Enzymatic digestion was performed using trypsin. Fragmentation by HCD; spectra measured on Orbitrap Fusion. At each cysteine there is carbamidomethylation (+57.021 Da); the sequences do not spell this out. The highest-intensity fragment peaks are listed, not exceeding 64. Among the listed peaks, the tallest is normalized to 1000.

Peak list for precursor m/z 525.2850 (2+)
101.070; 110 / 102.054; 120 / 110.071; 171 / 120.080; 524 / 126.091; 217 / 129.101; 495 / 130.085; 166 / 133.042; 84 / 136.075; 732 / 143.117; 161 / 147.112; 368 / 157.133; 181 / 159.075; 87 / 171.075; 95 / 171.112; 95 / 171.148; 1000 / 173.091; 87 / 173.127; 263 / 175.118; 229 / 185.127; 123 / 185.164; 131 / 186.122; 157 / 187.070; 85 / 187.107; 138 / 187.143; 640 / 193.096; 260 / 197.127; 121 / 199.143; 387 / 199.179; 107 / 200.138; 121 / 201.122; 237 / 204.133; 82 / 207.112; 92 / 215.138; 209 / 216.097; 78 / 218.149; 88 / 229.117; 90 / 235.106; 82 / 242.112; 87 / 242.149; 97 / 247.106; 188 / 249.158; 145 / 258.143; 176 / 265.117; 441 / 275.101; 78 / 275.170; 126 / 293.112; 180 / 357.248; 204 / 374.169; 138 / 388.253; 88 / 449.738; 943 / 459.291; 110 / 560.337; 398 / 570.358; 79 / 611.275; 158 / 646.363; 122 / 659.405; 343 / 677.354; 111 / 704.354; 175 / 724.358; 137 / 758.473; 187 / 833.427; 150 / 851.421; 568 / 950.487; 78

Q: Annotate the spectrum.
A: 147.112 = y1 +K | 704.354 = y6 | 851.421 = y7 +F | 950.487 = y8 +V | 199.143 = b2 +VV | 129.101 = y1-H2O | 130.085 = y1-NH3 | 171.148 = a2 | 101.070 = immonium Q | 120.080 = immonium F

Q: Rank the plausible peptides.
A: VVFSNLQDK - fairly confident, 90% or VVFSNLDQK - doubtful, 10%

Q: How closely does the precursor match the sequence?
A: +0.1 ppm, based on a calculated m/z of 525.2849.